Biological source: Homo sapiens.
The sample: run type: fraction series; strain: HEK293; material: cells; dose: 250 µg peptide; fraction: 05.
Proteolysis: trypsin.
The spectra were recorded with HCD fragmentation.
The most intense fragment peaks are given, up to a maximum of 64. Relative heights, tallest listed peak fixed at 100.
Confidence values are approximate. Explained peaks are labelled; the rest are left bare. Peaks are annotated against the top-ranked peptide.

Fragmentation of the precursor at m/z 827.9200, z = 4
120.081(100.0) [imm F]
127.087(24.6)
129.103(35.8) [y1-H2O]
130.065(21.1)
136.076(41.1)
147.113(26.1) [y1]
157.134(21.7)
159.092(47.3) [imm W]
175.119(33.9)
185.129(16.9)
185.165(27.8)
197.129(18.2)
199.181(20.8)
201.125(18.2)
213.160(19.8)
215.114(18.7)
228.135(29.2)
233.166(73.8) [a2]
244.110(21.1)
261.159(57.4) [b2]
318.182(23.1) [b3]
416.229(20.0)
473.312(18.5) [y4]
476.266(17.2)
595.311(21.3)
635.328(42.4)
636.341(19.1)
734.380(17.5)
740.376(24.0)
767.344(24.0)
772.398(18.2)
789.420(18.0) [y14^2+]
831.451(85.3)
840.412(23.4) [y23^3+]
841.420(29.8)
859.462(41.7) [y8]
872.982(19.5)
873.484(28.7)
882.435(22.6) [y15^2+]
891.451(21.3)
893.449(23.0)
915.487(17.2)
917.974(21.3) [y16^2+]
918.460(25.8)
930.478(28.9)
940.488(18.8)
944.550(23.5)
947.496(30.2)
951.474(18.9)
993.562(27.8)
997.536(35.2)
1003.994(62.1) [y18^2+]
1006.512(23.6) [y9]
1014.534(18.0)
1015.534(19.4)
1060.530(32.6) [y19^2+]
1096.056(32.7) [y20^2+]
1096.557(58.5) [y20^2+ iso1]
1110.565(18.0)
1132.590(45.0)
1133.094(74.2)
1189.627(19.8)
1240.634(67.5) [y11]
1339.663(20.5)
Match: LFGWQSANTLAIGDAWSHLPHFSSPDLVNK
Match probability: 0.90
Formula: C153H222N40O43
Precursor error: +2.9 ppm
Backbone bonds with an ion: 14 of 29
Measured neutral mass: 3307.651 Da
Order not fixed by the main ion series: L1-F2, W4-A7, N8-L10, G13-D14, S17-L19, P20-H21, S23-D26, L27-N29